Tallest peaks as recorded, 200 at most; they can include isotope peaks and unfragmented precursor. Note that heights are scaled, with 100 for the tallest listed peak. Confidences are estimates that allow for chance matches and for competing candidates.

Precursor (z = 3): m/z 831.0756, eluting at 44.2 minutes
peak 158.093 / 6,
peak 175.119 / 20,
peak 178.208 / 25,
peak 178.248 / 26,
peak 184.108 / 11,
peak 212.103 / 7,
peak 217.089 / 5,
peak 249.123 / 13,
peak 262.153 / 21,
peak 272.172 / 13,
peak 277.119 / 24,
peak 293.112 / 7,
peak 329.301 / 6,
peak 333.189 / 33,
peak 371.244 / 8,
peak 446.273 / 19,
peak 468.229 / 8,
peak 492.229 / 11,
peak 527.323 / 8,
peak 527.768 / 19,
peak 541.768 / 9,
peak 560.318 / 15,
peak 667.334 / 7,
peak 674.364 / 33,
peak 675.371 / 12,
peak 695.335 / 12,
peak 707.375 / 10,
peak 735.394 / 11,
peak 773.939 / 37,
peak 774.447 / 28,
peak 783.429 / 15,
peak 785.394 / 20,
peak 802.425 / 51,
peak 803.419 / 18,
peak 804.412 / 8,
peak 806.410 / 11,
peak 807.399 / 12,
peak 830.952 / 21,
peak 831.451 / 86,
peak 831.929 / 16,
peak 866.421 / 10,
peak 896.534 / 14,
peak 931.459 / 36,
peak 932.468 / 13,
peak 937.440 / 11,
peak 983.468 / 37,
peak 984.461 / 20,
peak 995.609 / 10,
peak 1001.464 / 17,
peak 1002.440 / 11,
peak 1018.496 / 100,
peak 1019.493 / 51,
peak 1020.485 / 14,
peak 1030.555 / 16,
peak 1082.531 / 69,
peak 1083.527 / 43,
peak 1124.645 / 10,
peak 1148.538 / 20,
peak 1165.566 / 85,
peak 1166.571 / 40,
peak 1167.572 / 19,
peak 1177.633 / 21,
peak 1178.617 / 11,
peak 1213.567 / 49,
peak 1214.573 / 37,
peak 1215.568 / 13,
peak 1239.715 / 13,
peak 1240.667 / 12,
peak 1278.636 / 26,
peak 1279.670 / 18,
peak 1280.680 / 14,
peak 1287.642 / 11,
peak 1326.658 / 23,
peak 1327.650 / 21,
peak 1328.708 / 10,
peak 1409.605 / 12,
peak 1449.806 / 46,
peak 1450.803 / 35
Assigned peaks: 175.119 -> y1+; 262.153 -> y2+; 333.189 -> y3+; 446.273 -> y4+; 560.318 -> y5+; 674.364 -> y6+; 802.425 -> y7+; 931.459 -> y8+; 1018.496 -> y9+; 1165.566 -> y10+; 1278.636 -> y11+; 277.119 -> b2+; 983.468 -> b9+; 492.229 -> b9++; 1082.531 -> b10+; 541.768 -> b10++; 1213.567 -> b11+; 1326.658 -> b12+; 158.093 -> y1-NH3+; 785.394 -> y7-NH3+; 1001.464 -> y9-NH3+; 1148.538 -> y10-NH3+; 249.123 -> a2+; 675.371 -> y6+ 13C; 932.468 -> y8+ 13C; 1019.493 -> y9+ 13C; 1083.527 -> b10+ 13C; 1166.571 -> y10+ 13C; 1167.572 -> y10+ 13C2; 1214.573 -> b11+ 13C; 1215.568 -> b11+ 13C2; 1327.650 -> b12+ 13C
Peptide: FEAPIHSSNVMLFSEQNNIASR
Certainty: 0.99
Chemical formula: C108H167N31O35S | Explained intensity: 57% | Backbone bonds with an ion: 14 of 21 | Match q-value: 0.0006 | Source protein: Large ribosomal subunit protein uL24c (rpl24, M9PS09) | Measured neutral mass: 2490.205 Da | Stretches of unproven order: F1-E2, A3-N9

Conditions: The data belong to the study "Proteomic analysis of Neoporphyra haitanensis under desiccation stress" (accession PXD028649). The sample originates from Pyropia haitanensis. Recorded for this sample: material: thalli; treatment: hydrated (control). The proteins underwent trypsin digestion. The instrument in this experiment was Orbitrap Fusion Lumos; ions were fragmented by HCD.